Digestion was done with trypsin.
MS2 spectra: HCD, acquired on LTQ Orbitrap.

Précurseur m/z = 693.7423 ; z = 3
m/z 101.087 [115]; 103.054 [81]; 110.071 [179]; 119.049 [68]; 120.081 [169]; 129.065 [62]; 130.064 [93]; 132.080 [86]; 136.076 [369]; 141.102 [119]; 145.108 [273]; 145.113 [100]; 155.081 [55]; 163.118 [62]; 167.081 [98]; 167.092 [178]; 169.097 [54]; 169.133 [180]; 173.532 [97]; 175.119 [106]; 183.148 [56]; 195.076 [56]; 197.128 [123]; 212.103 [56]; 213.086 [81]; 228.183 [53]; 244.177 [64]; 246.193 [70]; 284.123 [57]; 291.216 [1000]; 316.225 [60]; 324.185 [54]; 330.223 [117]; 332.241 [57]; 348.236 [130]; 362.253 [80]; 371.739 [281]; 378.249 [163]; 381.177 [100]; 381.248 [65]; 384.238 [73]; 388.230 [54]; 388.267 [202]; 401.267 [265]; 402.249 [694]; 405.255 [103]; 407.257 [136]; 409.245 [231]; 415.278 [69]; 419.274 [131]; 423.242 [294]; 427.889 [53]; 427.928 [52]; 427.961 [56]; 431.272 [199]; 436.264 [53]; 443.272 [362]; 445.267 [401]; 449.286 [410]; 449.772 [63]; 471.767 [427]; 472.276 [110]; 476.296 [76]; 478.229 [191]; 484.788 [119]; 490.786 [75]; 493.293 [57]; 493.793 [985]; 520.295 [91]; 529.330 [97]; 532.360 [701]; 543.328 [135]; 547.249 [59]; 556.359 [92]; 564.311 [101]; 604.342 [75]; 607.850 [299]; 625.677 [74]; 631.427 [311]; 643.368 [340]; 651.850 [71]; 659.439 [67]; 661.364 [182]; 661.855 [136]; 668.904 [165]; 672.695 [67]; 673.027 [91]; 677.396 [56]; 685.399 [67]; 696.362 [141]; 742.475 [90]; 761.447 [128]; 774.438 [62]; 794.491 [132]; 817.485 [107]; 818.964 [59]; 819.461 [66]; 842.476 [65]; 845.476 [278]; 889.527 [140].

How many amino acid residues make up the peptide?
It has 14 residues.

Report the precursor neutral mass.
Result 2078.205 Da; calc: (m/z − 1.00728) × 3.

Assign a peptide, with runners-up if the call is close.
(+144.10)-LK(+144.10)ETEPVEAYVIQK(+144.10)
Estimated probability: 99%
Not ruled out: n/a

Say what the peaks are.
291.216: y1; 493.793: b6(2+); 532.360: y3; 402.249: y2-NH3; 445.267: b5(2+); 136.076: Imm-Y; 643.368: b9(2+); 631.427: y4; 607.850: b8(2+); 371.739: b4-H2O(2+); 401.267: y2-H2O; 169.133: internal PV-CO; 889.527: b5; 543.328: b7(2+); 794.491: y5; 419.274: y2; 197.128: internal PV; 484.788: b6-H2O(2+); 330.223: b3(2+); 742.475: b4-H2O; 659.439: b3; 774.438: b11(2+); 436.264: b5-H2O(2+)

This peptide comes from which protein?
Microtubule-associated protein 1B (MAP1B, P46821), residues 867 to 880.

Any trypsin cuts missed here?
1, located after K2.

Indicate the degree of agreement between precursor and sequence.
The error is +3.0 ppm, given a calculated m/z of 693.7402.